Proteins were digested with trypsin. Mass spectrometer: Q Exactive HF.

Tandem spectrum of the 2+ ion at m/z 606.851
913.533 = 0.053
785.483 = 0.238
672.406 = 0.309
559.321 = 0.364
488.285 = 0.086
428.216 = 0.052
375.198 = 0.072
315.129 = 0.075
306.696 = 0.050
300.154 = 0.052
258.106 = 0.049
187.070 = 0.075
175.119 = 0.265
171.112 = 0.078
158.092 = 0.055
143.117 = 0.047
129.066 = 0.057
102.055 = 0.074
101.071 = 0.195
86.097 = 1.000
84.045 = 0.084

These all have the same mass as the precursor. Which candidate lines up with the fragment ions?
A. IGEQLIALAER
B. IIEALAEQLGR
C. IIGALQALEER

A. b and y ions matched: 10 for A, 1 for B and 1 for C.

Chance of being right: 0.99
Assigned peaks:
  175.119 y1
  375.198 y3
  488.285 y4
  559.321 y5
  672.406 y6
  785.483 y7
  913.533 y8
  171.112 b2
  300.154 b3
  428.216 b4
  158.092 y1-NH3
  143.117 a2
  187.070 internal-GE
  258.106 internal-EQ
  315.129 internal-GEQ
  84.045 immonium E-H2O
  86.097 immonium L/I
  101.071 immonium Q
  102.055 immonium E